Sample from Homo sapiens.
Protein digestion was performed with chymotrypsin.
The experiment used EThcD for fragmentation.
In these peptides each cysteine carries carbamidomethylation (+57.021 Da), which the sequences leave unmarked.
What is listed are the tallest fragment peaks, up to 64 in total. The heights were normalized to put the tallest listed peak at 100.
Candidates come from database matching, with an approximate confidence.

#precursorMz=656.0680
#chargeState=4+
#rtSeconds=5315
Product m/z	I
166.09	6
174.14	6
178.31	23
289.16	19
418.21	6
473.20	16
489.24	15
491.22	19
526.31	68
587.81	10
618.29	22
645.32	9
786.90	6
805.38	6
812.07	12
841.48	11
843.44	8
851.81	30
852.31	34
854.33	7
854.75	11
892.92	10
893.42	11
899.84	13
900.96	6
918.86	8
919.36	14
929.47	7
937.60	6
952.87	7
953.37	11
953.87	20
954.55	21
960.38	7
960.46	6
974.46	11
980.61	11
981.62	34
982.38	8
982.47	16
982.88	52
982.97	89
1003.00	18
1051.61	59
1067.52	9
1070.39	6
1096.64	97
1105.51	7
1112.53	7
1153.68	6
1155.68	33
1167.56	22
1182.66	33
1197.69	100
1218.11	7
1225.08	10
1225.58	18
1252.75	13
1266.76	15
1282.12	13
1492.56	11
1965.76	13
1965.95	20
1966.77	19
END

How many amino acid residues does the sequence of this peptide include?
It contains 22 residues.

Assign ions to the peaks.
1003.00 (z17++), 1067.52 (z18++), 1167.56 (z20++), 1225.08 (z21++), 174.14 (c1+), 289.16 (c2+), 418.21 (c3+), 489.24 (c4+), 618.29 (c5+), 587.81 (c9++), 645.32 (c10++), 786.90 (c13++), 843.44 (c14++), 900.96 (c15++), 929.47 (c16++), 1112.53 (c19++), 812.07 (c21+++), 1225.58 (z21++ 13C)

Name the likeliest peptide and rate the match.
RDEAERIMRDSPVIDGHNDLPW - 99%

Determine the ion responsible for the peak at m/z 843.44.
m/z 843.44 is identified as c14++, representing the first 14 residues (RDEAERIMRDSPVI), charge 2+.